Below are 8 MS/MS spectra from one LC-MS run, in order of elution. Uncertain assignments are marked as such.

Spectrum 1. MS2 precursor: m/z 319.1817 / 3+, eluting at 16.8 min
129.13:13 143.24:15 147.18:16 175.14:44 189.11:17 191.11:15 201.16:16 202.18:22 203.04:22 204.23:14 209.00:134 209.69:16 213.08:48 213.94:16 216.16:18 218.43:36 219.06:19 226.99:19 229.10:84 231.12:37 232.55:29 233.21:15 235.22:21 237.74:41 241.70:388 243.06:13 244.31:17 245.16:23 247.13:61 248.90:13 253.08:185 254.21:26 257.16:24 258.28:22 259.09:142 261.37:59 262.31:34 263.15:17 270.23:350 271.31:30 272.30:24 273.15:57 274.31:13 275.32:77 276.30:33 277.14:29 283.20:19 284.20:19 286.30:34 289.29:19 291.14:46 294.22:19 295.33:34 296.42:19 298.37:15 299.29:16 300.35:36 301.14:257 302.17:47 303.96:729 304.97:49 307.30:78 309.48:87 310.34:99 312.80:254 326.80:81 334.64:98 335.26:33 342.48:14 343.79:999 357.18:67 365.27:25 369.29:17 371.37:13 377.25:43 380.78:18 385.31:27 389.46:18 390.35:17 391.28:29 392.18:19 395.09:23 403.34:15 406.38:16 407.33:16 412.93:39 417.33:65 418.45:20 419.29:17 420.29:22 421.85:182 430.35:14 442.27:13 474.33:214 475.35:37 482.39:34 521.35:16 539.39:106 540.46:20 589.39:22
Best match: LRPN[Deamidated]GLER (firm)
Theoretical neutral mass: 954.5247 Da; Matched intensity: 39%; Bonds covered: 7 of 7; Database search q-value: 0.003; Measured neutral mass: 954.523 Da
Explained peaks: 175.14 [y1]; 417.33 [y3]; 474.33 [y4]; 589.39 [y5]; 343.79 [y6^2]; 421.85 [y7^2]; 482.39 [b4]; 241.70 [b4^2]; 539.39 [b5]; 326.80 [b6^2]; 270.23 [b2 or b5^2]; 418.45 [y3+i]; 475.35 [y4+i]; 540.46 [b5+i]

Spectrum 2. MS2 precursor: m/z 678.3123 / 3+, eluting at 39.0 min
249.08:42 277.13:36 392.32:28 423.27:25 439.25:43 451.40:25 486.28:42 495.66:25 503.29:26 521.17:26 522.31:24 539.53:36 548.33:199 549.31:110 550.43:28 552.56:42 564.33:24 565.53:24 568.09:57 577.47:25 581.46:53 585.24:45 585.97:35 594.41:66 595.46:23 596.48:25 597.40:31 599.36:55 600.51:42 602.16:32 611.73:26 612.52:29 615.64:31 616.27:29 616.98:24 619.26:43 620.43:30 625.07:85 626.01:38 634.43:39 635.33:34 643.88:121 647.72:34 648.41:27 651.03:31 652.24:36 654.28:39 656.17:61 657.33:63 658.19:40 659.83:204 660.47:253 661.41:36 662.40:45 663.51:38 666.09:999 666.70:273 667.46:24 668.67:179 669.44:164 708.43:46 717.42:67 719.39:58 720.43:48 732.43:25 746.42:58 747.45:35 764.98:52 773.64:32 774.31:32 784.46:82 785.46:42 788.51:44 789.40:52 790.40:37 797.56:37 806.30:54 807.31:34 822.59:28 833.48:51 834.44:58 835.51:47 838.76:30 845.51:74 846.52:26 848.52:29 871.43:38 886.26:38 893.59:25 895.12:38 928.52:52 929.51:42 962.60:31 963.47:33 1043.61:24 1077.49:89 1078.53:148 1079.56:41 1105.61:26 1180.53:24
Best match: DKLEIM[Oxidation]VGSDGSTDETYR picked at isotope +1 (firm)
Theoretical neutral mass: 2030.9103 Da; Matched intensity: 28%; Bonds covered: 8 of 17; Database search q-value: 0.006; Measured neutral mass: 2031.915 Da (M+1 peak)
Explained peaks: 439.25 [y3]; 784.46 [y6]; 871.43 [y7]; 928.52 [y8]; 643.88 [y12^2]; 486.28 [b4]; 599.36 [b5]; 746.42 [b6]; 845.51 [b7]; 625.07 [b12^2]; 666.09 [b13-18^2]; 747.45 [b6+i]; 785.46 [y6+i]; 846.52 [b7+i]

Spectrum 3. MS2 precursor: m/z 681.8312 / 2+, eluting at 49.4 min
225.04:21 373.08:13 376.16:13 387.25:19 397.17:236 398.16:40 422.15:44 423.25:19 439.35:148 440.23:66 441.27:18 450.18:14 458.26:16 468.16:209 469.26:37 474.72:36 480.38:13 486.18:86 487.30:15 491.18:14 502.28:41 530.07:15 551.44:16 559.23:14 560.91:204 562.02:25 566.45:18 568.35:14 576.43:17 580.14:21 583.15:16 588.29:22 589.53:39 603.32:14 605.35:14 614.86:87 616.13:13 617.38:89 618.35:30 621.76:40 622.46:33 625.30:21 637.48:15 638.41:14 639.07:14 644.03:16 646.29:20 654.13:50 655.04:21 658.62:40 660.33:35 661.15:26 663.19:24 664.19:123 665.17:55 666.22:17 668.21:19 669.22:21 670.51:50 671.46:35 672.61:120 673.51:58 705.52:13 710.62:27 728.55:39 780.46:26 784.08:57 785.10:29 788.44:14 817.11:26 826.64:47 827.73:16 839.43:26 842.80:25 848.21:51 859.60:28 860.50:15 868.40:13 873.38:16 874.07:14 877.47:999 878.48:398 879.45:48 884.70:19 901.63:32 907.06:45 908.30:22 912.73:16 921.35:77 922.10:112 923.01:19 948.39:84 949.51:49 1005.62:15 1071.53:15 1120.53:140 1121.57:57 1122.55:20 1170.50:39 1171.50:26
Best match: ELN[Deamidated]GAPYDDLVR (firm)
Theoretical neutral mass: 1361.6463 Da; Matched intensity: 56%; Bonds covered: 6 of 11; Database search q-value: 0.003; Measured neutral mass: 1361.648 Da
Explained peaks: 502.28 [y4]; 617.38 [y5]; 780.46 [y6]; 877.47 [y7]; 439.35 [y7^2]; 948.39 [y8]; 474.72 [y8^2]; 1120.53 [y10]; 560.91 [y10^2]; 486.18 [b5]; 225.04 [b2-18]; 397.17 [b4-18]; 468.16 [b5-18]; 1170.50 [b11-18]; 672.61 [prec-18^2]; 487.30 [b5+i]; 618.35 [y5+i]; 878.48 [y7+i]; 949.51 [y8+i]; 1121.57 [y10+i]

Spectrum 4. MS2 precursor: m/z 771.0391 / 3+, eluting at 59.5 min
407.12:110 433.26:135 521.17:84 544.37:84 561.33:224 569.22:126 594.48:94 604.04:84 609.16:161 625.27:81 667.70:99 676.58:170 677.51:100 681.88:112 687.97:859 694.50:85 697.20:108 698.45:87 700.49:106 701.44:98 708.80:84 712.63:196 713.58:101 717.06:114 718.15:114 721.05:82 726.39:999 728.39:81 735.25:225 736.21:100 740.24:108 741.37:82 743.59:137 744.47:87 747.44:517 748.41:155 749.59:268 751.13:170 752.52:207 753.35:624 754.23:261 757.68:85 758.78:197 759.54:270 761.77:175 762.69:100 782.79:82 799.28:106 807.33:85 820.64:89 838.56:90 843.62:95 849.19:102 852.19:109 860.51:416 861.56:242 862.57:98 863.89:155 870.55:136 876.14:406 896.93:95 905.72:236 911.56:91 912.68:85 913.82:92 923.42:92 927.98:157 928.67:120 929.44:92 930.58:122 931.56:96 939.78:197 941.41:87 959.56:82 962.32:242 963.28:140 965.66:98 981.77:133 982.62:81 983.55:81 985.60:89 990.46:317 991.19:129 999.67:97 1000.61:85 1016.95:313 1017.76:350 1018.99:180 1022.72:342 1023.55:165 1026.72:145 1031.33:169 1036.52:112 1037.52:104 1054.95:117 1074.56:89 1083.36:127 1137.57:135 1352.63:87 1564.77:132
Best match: TNM[Oxidation]APNYN[Deamidated]ITSQVIWQTANK (tentative); alternatively TN[Deamidated]M[Oxidation]APNYNITSQVIWQTANK (speculative); alternatively TNM[Oxidation]APN[Deamidated]YNITSQVIWQTANK (speculative)
Measured neutral mass: 2310.095 Da
Explained peaks for the first candidate: 433.26 [y4]; 561.33 [y5]; 747.44 [y6]; 860.51 [y7]; 959.56 [y8]; 752.52 [y13^2]; 923.42 [b8]; 1036.52 [b9]; 1137.57 [b10]; 569.22 [b10^2]; 1352.63 [b12]; 726.39 [b13^2]; 1564.77 [b14]; 876.14 [b15^2]; 990.46 [b17^2]; 1083.36 [b19^2]; 1016.95 [b18-18^2]; 544.37 [y9^2 or y5-17]; 939.78 [y16^2 or b16^2]; 748.41 [y6+i]; 861.56 [y7+i]

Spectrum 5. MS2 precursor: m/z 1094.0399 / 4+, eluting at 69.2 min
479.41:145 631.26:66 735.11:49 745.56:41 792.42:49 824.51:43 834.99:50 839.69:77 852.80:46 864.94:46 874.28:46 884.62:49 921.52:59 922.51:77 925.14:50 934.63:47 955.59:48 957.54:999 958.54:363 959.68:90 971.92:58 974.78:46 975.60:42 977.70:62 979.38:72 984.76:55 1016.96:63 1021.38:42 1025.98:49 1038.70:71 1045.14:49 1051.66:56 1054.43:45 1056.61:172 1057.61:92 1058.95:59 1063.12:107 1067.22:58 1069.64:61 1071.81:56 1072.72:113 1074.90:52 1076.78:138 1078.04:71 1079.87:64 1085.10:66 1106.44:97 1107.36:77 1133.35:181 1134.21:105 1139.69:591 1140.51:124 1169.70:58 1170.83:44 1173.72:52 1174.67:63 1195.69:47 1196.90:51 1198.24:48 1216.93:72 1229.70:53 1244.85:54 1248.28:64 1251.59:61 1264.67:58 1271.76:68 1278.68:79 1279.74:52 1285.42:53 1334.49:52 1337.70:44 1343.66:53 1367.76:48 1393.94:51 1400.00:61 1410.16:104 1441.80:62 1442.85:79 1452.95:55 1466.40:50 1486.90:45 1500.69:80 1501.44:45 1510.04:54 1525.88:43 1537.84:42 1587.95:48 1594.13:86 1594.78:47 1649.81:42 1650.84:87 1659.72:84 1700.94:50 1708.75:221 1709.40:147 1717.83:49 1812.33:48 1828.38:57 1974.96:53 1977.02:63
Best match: VKIQYSTDNGATYPNTIVSNLNNTGTYSWLVPDNPSQTAK picked at isotope +1 (fair)
Measured neutral mass: 4372.130 Da (M+1 peak)
Explained peaks: 745.56 [y7]; 957.54 [y9]; 479.41 [y9^2]; 1056.61 [y10]; 1169.70 [y11]; 1442.85 [y13]; 1278.68 [b12]; 1441.80 [b13]; 1708.75 [b31^2]; 1337.70 [y12-18]; 1500.69 [b28-18^2 or b28-17^2]; 958.54 [y9+i]; 1057.61 [y10+i]; 1170.83 [y11+i]; 1279.74 [b12+i]

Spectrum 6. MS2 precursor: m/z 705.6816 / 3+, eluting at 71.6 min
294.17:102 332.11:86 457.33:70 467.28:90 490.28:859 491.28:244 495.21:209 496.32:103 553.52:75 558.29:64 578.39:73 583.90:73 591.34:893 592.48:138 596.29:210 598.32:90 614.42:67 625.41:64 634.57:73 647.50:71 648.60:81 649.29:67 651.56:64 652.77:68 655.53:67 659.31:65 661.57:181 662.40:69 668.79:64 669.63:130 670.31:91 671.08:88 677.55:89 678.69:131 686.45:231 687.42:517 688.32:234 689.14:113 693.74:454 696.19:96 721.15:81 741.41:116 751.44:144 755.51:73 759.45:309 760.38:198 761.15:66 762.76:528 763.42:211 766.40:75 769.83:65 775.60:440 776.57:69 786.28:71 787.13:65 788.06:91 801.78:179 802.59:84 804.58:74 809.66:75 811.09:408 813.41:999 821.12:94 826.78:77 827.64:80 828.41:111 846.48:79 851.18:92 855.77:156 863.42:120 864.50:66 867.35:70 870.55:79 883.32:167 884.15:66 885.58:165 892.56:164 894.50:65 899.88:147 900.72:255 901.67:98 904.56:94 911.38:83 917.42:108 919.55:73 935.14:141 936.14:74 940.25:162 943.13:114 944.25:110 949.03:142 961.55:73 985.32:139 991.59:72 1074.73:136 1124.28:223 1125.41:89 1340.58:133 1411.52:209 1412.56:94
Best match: FALYTYN[Deamidated]SYSEAITPVFK (good)
Theoretical neutral mass: 2114.0248 Da; Matched intensity: 54%; Bonds covered: 14 of 17; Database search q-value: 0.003; Measured neutral mass: 2114.023 Da
Explained peaks: 294.17 [y2]; 490.28 [y4]; 591.34 [y5]; 775.60 [y7]; 904.56 [y8]; 991.59 [y9]; 678.69 [y12^2]; 811.09 [y14^2]; 892.56 [y15^2]; 949.03 [y16^2]; 332.11 [b3]; 495.21 [b4]; 596.29 [b5]; 759.45 [b6]; 961.55 [b8]; 1124.28 [b9]; 1340.58 [b11]; 1411.52 [b12]; 762.76 [b13^2]; 813.41 [b14^2]; 911.38 [b16^2]; 985.32 [b17^2]; 686.45 [y6-18]; 687.42 [y6-17]; 741.41 [b6-18]; 467.28 [a4]; 491.28 [y4+i]; 592.48 [y5+i]; 688.32 [y6-17+i]; 776.57 [y7+i]; 1125.41 [b9+i]; 1412.56 [b12+i]

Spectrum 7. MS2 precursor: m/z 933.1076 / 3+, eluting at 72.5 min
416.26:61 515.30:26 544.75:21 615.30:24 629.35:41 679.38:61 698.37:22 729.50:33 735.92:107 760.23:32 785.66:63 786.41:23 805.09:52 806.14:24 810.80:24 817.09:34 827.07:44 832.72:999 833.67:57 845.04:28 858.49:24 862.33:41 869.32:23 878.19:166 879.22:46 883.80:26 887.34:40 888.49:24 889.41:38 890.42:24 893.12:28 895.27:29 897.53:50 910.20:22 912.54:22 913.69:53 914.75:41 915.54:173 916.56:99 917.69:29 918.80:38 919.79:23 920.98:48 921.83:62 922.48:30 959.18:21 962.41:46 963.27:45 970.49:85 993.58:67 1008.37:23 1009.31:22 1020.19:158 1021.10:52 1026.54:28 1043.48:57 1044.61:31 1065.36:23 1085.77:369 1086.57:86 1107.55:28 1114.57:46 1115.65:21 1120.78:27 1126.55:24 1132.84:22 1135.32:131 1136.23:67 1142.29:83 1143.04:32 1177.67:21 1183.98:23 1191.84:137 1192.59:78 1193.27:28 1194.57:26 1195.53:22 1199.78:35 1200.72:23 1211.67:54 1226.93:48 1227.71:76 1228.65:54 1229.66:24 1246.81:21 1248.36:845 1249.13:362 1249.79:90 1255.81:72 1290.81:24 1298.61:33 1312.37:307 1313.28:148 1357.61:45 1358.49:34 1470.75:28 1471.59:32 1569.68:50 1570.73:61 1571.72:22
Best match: NPGN[Deamidated]GDAAFYGEYLVNAQGEDVVAGIR (fair); alternatively N[Deamidated]PGNGDAAFYGEYLVNAQGEDVVAGIR (speculative)
Measured neutral mass: 2796.301 Da
Explained peaks for the first candidate: 416.26 [y4]; 515.30 [y5]; 729.50 [y7]; 858.49 [y8]; 915.54 [y9]; 1043.48 [y10]; 1114.57 [y11]; 1085.77 [y20^2]; 698.37 [b8]; 1008.37 [b10]; 1065.36 [b11]; 1194.57 [b12]; 1357.61 [b13]; 1470.75 [b14]; 735.92 [b14^2]; 1569.68 [b15]; 878.19 [b17^2]; 970.49 [b19^2]; 1142.29 [b22^2]; 1191.84 [b23^2]; 1312.37 [b26^2]; 916.56 [y9+i]; 1044.61 [y10+i]; 1115.65 [y11+i]; 1195.53 [b12+i]; 1358.49 [b13+i]; 1471.59 [b14+i]; 1570.73 [b15+i]

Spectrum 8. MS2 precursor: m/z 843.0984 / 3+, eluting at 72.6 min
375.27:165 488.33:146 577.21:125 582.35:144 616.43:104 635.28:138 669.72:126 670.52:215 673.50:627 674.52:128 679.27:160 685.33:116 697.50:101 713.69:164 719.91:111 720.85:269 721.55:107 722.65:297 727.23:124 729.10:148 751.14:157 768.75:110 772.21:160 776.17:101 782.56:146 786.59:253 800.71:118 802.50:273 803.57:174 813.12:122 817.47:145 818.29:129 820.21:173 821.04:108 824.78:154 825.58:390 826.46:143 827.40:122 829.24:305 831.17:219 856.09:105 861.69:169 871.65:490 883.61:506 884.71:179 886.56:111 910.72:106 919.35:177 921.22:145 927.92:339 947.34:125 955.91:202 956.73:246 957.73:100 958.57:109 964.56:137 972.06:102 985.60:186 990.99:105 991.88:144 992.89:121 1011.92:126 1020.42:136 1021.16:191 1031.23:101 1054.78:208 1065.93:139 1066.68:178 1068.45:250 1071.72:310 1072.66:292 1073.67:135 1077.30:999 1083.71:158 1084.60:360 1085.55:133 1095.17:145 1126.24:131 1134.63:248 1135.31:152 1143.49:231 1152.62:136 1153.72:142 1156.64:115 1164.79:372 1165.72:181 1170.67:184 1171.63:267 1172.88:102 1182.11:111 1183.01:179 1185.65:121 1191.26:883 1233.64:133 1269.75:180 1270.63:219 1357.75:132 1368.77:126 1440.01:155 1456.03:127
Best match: EIGN[Deamidated]NASLANVSWVNNGLGQIDIK (tentative); alternatively EIGNN[Deamidated]ASLANVSWVNNGLGQIDIK (tentative)
Measured neutral mass: 2526.273 Da
Explained peaks for the first candidate: 375.27 [y3]; 488.33 [y4]; 616.43 [y5]; 673.50 [y6]; 786.59 [y7]; 1071.72 [y10]; 1170.67 [y11]; 722.65 [y13^2]; 772.21 [y14^2]; 829.24 [y15^2]; 921.22 [y17^2]; 964.56 [y18^2]; 985.60 [b10]; 1084.60 [b11]; 1171.63 [b12]; 1357.75 [b13]; 729.10 [b14^2]; 871.65 [b17^2]; 927.92 [b18^2]; 956.73 [b19^2]; 1077.30 [b21^2]; 1191.26 [b23^2]; 825.58 [y8-18]; 582.35 [b6-18]; 1153.72 [y11-17 or b12-18]; 674.52 [y6+i]; 826.46 [y8-18+i]; 1085.55 [b11+i]

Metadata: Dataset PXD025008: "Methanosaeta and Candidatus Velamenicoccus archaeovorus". The sample: run type: fraction series; organism: Methanosaeta and Candidatus Velamenicoccus archaeovorus (enrichment culture); material: cells; medium: methanogenic medium with limonene as carbon source; extract: 10 000 S pellet (10kS cells); fraction: gel slice 01. The protein sample was treated with trypsin for digestion. Instrument: LTQ Orbitrap Velos; fragmentation: CID. Fragment tolerance: 0.5 m/z.